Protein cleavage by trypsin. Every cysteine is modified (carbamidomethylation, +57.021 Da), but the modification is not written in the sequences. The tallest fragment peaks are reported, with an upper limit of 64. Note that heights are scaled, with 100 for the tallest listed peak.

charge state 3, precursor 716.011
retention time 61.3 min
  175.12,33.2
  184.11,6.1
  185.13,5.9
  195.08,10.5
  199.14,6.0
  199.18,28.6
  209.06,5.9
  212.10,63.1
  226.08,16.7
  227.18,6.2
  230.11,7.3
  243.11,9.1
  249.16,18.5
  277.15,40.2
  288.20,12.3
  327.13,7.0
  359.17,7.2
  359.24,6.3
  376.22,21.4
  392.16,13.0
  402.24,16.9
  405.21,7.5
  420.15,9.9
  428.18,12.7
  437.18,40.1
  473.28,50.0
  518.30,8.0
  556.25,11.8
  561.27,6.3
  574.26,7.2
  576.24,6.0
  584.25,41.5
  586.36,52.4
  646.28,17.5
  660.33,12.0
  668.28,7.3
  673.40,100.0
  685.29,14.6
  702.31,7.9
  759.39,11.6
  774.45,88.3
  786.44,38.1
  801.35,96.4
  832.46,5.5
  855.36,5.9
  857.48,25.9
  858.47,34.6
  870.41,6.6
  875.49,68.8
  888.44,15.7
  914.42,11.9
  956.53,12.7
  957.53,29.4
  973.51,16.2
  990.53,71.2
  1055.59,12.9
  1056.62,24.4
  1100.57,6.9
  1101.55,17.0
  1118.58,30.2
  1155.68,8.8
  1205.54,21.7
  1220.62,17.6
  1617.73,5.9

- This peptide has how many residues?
  Peptide length = 19 residues.

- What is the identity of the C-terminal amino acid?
  It is arginine (R).

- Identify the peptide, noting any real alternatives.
  (pyro)-QNPNFTNQTQDTTSLNAIR
ID confidence: secure, 99%

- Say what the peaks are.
  * 175.12 = y1
* 184.11 = int. NP-CO
* 185.13 = int. AI
* 209.06 = b2-NH3
* 212.10 = int. NP
* 226.08 = b2
* 230.11 = int. QT
* 243.11 = int. NQ
* 288.20 = y2
* 359.17 = int. PNF
* 359.24 = y3
* 420.15 = b4-NH3
* 437.18 = b4
* 473.28 = y4
* 556.25 = a5
* 574.26 = int. PNFTN
* 584.25 = b5
* 586.36 = y5
* 673.40 = y6
* 685.29 = b6
* 702.31 = int. PNFTNQ
* 774.45 = y7
* 857.48 = y8-H2O
* 858.47 = y8-NH3
* 875.49 = y8
* 990.53 = y9
* 1100.57 = y10-H2O
* 1101.55 = y10-NH3
* 1118.58 = y10